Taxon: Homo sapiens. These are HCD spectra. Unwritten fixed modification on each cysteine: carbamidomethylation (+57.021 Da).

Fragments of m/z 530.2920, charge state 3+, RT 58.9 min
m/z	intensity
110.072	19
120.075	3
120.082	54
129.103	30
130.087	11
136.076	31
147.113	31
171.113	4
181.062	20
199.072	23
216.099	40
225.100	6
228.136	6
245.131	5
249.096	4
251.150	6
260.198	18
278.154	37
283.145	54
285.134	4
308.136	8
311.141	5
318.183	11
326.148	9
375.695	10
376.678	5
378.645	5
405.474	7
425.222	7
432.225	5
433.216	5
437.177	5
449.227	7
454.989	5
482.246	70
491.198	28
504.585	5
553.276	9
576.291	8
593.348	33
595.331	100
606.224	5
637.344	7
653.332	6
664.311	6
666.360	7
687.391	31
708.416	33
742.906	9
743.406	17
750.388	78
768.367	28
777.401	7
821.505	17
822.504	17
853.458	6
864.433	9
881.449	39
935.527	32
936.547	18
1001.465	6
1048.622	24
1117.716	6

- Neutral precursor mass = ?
  1587.854 Da, the result of (m/z minus 1.00728) times 3.

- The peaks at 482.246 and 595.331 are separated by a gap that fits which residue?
  Taking the difference yields 113.085, in agreement with leucine or isoleucine (L/I), residue mass 113.084.

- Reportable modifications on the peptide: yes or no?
  No.

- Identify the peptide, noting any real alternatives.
  1. SQTSHLNLLLGFMK (prob. 99%)

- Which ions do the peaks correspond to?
  y5 (595.33), y4 (482.25), Imm-F (120.08), b2 (216.10), b8 (881.45), y2 (278.15), y10^2+ (593.35), y6 (708.42), y12^2+ (687.39), y1 (147.11), y1-H2O (129.10), b7 (768.37), y9 (1048.62), b2-NH3 (199.07), Imm-H (110.07), y7 13C (822.50), y7 (821.51), y1-NH3 (130.09), int. LGF (318.18), int. TSH (326.15), b8-NH3 (864.43), y13-NH3^2+ (742.91), int. TSH-H2O (308.14), int. LGFM (449.23), y3 (425.22), int. HL (251.15), int. SH (225.10), a8 (853.46), int. LN (228.14), b8-H2O^2+ (432.23), int. LG (171.11)